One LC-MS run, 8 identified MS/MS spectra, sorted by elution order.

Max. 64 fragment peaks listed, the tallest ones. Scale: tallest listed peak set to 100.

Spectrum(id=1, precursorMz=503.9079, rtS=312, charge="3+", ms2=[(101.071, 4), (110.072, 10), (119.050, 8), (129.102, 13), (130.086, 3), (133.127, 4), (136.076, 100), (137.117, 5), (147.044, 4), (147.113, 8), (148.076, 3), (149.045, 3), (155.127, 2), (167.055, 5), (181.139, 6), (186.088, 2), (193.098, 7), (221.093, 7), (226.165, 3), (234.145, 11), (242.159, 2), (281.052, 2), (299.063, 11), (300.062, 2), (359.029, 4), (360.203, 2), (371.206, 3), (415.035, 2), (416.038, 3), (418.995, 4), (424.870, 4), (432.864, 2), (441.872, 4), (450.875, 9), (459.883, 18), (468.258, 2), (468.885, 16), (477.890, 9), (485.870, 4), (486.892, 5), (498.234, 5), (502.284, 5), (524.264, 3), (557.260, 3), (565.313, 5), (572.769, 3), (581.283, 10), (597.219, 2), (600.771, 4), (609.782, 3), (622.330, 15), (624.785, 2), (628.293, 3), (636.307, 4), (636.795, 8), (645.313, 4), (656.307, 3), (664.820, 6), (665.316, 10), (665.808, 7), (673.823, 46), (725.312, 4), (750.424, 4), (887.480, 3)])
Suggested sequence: YGQNC[Carbamidomethyl]HKGPPHSK, very strong
Chemical formula: C64H96N22O19S
Cleavages seen: 12 of 12
Order not fixed by the main ion series: none
Identified fragments: 136.08: Y immonium, 673.82: y(12)++, 622.33: y(6), 129.10: y(1)-H2O, 234.15: y(2), 110.07: H immonium, 581.28: y(10)++, 665.32: y(12)-NH3++, 636.80: y(11)-NH3++, 147.11: y(1), 221.09: b(2), 193.10: a(2), 664.82: y(12)-H2O++, 498.23: parent-NH3+++, 565.31: y(5), 645.31: y(11)++, 750.42: y(7), 101.07: Q immonium, 636.31: y(11)-H2O++, 130.09: y(1)-NH3, 572.77: y(10)-NH3++, 524.26: y(9)++, 371.21: y(3), 887.48: y(8), 186.09: internal GQ, 468.26: y(4)

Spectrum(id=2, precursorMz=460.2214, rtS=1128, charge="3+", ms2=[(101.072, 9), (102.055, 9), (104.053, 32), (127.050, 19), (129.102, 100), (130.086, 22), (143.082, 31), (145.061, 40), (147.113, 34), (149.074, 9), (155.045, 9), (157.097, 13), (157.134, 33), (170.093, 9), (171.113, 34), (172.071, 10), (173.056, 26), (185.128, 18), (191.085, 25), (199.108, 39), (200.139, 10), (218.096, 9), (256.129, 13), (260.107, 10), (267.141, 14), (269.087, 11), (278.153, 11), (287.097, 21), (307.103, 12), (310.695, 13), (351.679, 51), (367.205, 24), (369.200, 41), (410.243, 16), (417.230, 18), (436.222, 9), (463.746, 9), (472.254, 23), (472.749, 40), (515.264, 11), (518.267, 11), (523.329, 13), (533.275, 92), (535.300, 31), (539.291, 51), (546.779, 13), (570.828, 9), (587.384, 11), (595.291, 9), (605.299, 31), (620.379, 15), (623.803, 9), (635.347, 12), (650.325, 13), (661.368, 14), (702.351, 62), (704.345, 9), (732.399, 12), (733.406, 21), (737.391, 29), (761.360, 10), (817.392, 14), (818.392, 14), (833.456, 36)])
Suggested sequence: DGNMQTAKPSAMK, very strong
Chemical formula: C55H95N17O20S2
Cleavages seen: 9 of 12
Order not fixed by the main ion series: D1-G2, M4-Q5, S10-A11
Identified fragments: 129.10: y(1)-H2O, 533.28: y(5), 145.06: a(2), 472.75: y(9)-NH3++, 833.46: y(8), 147.11: y(1), 104.05: M immonium, 173.06: b(2), 472.25: y(9)-H2O++, 130.09: y(1)-NH3, 287.10: b(3), 417.23: y(8)++, 267.14: y(5)++, 661.37: y(6), 546.78: y(10)++, 256.13: internal PSA, 732.40: y(7), 515.26: y(5)-H2O, 269.09: b(3)-H2O, 278.15: y(2), 101.07: Q immonium, 155.05: b(2)-H2O, 623.80: y(12)-NH3++, 595.29: y(11)-NH3++, 436.22: y(4)

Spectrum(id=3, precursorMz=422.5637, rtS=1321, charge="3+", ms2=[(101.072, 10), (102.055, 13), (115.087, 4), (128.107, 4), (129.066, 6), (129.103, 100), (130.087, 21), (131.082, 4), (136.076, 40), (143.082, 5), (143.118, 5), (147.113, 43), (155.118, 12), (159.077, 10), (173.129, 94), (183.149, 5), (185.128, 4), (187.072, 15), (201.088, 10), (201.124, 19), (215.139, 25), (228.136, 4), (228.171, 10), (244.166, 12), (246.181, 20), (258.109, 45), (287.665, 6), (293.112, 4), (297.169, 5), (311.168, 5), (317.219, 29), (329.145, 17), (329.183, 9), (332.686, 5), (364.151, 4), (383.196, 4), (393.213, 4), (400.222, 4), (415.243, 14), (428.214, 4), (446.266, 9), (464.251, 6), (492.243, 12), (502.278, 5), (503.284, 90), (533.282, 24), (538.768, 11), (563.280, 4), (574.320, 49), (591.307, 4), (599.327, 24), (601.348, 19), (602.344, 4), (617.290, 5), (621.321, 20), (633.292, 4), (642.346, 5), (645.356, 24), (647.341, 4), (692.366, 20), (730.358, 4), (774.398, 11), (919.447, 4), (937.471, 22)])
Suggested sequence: TVKYEAAGEAVK, very strong
Chemical formula: C56H92N14O19
Cleavages seen: 10 of 11
Order not fixed by the main ion series: T1-V2
Identified fragments: 129.10: y(1)-H2O, 173.13: a(2), 503.28: y(5), 574.32: y(6), 258.11: internal AGE, 147.11: y(1), 136.08: Y immonium, 317.22: y(3), 645.36: y(7), 533.28: y(10)++, 937.47: y(9), 130.09: y(1)-NH3, 246.18: y(2), 621.32: b(5), 692.37: b(6), 201.12: b(2), 329.15: internal EAAG, 187.07: internal GE, 102.06: E immonium, 492.24: internal KYEA, 774.40: y(8), 101.07: internal AG-CO, 201.09: internal EA, 159.08: internal GE-CO, 228.17: y(2)-H2O, 446.27: y(4), 287.67: y(6)++, 129.07: internal AG, 311.17: b(5)++, 143.08: internal AA, 115.09: internal AA-CO, 364.15: internal YEA, 919.45: y(9)-H2O, 293.11: internal YE

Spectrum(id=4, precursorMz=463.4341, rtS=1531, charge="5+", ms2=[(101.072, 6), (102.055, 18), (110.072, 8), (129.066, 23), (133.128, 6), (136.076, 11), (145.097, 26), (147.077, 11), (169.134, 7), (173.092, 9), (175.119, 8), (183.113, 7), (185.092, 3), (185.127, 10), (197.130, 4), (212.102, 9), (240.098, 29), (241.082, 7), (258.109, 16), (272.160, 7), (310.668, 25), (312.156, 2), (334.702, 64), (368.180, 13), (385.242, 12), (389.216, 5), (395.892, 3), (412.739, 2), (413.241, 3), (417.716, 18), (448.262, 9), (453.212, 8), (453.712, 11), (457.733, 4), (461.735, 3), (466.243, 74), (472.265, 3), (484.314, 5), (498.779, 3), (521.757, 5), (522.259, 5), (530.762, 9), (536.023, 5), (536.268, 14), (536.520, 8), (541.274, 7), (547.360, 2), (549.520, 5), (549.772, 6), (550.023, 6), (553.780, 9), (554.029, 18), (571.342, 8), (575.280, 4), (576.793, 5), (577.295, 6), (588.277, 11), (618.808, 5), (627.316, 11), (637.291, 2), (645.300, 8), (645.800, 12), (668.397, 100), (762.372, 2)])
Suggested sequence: TAGRPGKENINDEPVDMSARR, very strong
Chemical formula: C93H157N33O34S
Cleavages seen: 9 of 20
Order not fixed by the main ion series: T1-A2, G3-I10, M17-R20
Identified fragments: 466.24: y(8)++, 145.10: a(2), 310.67: y(5)++, 129.07: internal AG, 102.06: E immonium, 417.72: y(7)++, 368.18: y(6)++, 645.80: y(11)++ 13C, 588.28: y(10)++, 627.32: b(12)++, 530.76: y(9)++, 212.10: b(3)-H2O, 173.09: b(2), 645.30: y(11)++, 175.12: y(1), 169.13: internal PV-CO, 101.07: internal AG-CO, 522.26: y(9)-H2O++ 13C, 521.76: y(9)-H2O++, 618.81: b(12)-NH3++, 457.73: y(8)-NH3++, 197.13: internal PV, 472.27: y(4)-NH3, 312.16: internal PVD

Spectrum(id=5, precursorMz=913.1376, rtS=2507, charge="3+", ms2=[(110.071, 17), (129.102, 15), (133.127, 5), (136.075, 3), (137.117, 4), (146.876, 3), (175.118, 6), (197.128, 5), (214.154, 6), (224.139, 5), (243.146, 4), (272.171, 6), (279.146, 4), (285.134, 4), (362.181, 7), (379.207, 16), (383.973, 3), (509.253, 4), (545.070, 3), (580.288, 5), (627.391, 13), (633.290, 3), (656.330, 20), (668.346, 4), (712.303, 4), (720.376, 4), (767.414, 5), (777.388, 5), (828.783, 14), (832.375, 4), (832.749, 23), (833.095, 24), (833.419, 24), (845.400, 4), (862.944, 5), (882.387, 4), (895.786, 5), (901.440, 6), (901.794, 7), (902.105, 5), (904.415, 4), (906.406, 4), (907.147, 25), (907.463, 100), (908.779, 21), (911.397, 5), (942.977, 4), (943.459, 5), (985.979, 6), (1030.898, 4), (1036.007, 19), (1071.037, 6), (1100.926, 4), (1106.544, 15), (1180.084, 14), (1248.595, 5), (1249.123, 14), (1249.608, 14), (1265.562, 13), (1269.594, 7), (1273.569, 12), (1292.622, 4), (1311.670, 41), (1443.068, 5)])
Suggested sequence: QIHFAAVSC[Carbamidomethyl]GLNKPGTENADVQKPR, strong
Chemical formula: C117H189N37O37S
Cleavages seen: 12 of 24
Order not fixed by the main ion series: Q1-I2, S8-L11, P14-D20, V21-K23
Identified fragments: 907.46: parent-NH3+++, 1311.67: y(12), 832.75: y(23)+++, 656.33: y(12)++, 110.07: H immonium, 379.21: b(3), 1106.54: y(21)++, 1180.08: y(22)++, 627.39: y(5), 362.18: b(3)-NH3, 214.15: a(2), 985.98: y(18)++, 1071.04: y(20)++, 175.12: y(1), 272.17: y(2), 580.29: b(5)-NH3, 777.39: y(14)++, 224.14: b(2)-H2O, 1248.60: y(23)++, 767.41: b(7), 668.35: b(6), 285.13: internal HF, 720.38: y(13)++, 509.25: b(4)-NH3

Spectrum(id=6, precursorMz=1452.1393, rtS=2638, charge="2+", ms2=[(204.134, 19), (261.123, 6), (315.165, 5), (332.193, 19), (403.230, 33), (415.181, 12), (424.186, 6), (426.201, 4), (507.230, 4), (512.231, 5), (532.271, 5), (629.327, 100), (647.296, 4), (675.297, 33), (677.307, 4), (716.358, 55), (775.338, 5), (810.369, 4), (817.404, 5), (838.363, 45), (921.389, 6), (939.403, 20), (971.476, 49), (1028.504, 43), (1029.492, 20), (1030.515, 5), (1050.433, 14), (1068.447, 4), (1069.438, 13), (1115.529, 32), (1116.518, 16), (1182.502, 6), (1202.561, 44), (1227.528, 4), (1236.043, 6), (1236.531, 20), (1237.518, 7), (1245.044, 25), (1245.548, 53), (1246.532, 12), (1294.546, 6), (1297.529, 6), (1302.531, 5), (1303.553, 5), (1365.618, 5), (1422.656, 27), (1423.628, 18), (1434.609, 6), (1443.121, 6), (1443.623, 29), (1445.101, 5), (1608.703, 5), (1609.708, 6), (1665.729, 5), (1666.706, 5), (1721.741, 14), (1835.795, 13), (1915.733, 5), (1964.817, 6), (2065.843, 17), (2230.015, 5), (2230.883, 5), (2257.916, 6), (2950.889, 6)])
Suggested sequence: LGEDPYYTENGGGQGYSSGPGTSPEAQGK, very strong
Chemical formula: C123H179N33O49
Cleavages seen: 20 of 28
Order not fixed by the main ion series: L1-D4, G11-Q14, P20-G21, G28-K29
Identified fragments: 629.33: y(6), 716.36: y(7), 1245.55: y(25)++ 13C, 971.48: y(10), 838.36: b(7), 1202.56: y(13), 1028.50: y(11), 675.30: b(6), 403.23: y(4), 1115.53: y(12), 1443.62: parent-NH3++, 1422.66: y(15), 1245.04: y(25)++, 939.40: b(8), 1236.53: y(25)-NH3++, 204.13: y(2), 332.19: y(3), 1050.43: b(9)-H2O, 1835.80: y(20), 415.18: b(4), 261.12: internal PY, 424.19: internal PYY, 1182.50: b(10), 1443.12: parent-H2O++, 2257.92: b(23)-NH3, 1236.04: y(25)-H2O++, 921.39: b(8)-H2O, 1365.62: y(14), 817.40: y(8), 512.23: b(5), 532.27: y(5), 315.17: y(3)-NH3, 426.20: internal PEAQ, 810.37: a(7), 1068.45: b(9)

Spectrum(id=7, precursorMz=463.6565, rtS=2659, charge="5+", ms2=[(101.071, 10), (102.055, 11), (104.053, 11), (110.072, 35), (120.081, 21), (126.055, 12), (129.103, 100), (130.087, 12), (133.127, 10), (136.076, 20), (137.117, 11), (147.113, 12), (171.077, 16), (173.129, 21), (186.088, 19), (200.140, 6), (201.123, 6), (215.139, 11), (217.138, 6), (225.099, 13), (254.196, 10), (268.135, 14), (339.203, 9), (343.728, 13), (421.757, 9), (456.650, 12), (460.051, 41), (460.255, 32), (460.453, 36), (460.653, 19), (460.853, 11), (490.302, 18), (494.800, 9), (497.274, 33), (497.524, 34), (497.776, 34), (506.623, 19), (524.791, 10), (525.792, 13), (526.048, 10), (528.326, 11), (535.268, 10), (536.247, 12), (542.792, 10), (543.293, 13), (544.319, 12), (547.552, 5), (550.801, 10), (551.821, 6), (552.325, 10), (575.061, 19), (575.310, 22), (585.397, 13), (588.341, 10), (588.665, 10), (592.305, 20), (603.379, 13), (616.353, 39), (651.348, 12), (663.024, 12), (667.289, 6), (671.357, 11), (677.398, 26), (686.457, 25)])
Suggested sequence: QSLSHMLSAKLEEEKLSQKK, strong
Chemical formula: C99H172N28O33S
Cleavages seen: 6 of 19
Order not fixed by the main ion series: Q1-M6, S8-K10, L11-K15, S17-K19
Identified fragments: 129.10: y(1)-H2O, 460.05: parent-H2O^5, 616.35: y(10)++, 460.45: parent-NH3^5 13C, 110.07: H immonium, 460.26: parent-NH3^5, 460.65: parent-NH3^5 13C2, 506.62: y(13)+++, 490.30: y(4), 268.14: b(5)-H2O++, 603.38: y(5), 130.09: y(1)-NH3, 147.11: y(1), 544.32: y(14)+++, 536.25: b(5)-NH3, 102.06: E immonium, 104.05: M immonium, 460.85: parent-NH3^5 13C3, 101.07: a(1), 550.80: y(9)-H2O++, 535.27: b(5)-H2O, 421.76: y(7)-H2O++, 667.29: b(6)-NH3

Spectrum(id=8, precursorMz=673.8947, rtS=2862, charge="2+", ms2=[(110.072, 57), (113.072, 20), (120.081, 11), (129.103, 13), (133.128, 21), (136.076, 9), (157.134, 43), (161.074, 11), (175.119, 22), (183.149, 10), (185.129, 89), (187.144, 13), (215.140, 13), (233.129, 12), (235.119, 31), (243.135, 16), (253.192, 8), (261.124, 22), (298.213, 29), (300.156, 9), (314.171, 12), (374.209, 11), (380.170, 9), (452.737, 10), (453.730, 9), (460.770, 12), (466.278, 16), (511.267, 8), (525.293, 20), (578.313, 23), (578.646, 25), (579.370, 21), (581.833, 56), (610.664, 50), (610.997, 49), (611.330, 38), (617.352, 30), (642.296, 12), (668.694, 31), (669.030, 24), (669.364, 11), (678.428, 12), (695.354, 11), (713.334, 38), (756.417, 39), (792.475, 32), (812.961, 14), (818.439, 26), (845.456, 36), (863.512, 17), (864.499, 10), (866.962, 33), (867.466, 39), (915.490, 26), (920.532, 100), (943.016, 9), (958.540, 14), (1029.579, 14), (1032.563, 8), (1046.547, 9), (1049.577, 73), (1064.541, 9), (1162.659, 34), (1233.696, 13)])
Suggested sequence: IALEGANVIYKR, very strong
Chemical formula: C61H103N17O17
Cleavages seen: 9 of 11
Order not fixed by the main ion series: V8-I9, Y10-K11
Identified fragments: 920.53: y(8), 185.13: b(2), 1049.58: y(9), 581.83: y(10)++, 157.13: a(2), 1162.66: y(10), 792.48: y(6), 617.35: y(11)++, 298.21: b(3), 175.12: y(1), 525.29: y(9)++, 863.51: y(7), 243.14: internal LE, 466.28: y(3), 215.14: internal LE-CO, 1233.70: y(11), 314.17: internal ALE, 460.77: y(8)++, 678.43: y(5), 669.36: b(7), 136.08: Y immonium, 300.16: internal LEG

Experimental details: Species sampled: Homo sapiens. Conditions of this sample: extract: whole proteome; method: triplex SILAC (light/medium/heavy), basic reversed-phase fractionation, Q Exactive; silac mix: light DMSO, medium lenalidomide 1 uM, heavy lenalidomide 10 uM; fraction: 11. Enzymatic digestion was performed using trypsin. Peptides were fragmented with HCD.